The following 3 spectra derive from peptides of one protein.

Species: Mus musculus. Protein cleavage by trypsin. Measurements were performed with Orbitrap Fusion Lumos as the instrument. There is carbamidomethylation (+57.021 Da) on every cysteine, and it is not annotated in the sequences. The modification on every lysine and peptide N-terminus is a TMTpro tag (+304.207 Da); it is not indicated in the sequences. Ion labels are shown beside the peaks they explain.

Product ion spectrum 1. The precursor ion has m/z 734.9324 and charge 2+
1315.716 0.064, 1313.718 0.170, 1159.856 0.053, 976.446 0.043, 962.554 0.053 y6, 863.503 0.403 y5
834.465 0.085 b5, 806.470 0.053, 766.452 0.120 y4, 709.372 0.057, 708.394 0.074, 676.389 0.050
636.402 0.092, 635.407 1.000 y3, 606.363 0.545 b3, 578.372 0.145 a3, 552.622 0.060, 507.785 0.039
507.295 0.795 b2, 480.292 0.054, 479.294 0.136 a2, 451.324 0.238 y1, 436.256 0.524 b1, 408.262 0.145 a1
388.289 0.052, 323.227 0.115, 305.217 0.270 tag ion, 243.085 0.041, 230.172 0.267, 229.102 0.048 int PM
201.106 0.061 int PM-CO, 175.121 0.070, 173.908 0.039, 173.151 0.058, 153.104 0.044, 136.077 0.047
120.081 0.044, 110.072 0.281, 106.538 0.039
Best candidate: MAVPMPSK, probability 0.99

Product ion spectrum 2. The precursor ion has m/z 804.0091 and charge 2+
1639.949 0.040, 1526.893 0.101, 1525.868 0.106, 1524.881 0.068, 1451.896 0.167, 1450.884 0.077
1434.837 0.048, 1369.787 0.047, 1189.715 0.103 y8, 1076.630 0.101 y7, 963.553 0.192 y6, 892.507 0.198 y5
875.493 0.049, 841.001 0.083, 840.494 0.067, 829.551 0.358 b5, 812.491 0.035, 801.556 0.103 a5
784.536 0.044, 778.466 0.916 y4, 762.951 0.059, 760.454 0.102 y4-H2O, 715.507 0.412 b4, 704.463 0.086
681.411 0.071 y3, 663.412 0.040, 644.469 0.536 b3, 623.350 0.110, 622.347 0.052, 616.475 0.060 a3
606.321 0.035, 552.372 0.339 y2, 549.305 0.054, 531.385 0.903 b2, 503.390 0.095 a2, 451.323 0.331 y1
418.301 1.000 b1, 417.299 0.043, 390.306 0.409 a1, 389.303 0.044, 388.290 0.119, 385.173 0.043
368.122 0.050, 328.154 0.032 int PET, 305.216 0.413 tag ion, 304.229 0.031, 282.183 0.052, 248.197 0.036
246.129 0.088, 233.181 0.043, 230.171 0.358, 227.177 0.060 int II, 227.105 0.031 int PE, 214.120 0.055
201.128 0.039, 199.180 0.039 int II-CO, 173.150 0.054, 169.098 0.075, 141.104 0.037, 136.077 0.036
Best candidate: IIIANPETK, probability 0.99

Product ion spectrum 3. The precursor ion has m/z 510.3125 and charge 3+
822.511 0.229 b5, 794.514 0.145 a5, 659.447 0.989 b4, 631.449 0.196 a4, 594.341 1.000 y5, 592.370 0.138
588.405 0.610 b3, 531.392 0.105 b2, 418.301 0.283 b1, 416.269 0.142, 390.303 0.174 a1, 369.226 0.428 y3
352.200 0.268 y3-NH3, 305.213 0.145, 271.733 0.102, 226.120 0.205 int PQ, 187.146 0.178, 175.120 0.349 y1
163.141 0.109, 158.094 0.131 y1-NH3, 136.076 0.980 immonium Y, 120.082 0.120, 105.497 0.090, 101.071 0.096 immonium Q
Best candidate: LIGAYLPQPPR, probability 0.99

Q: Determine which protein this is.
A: Disco interacting protein 2 homolog C (Dip2c, E9PWR4).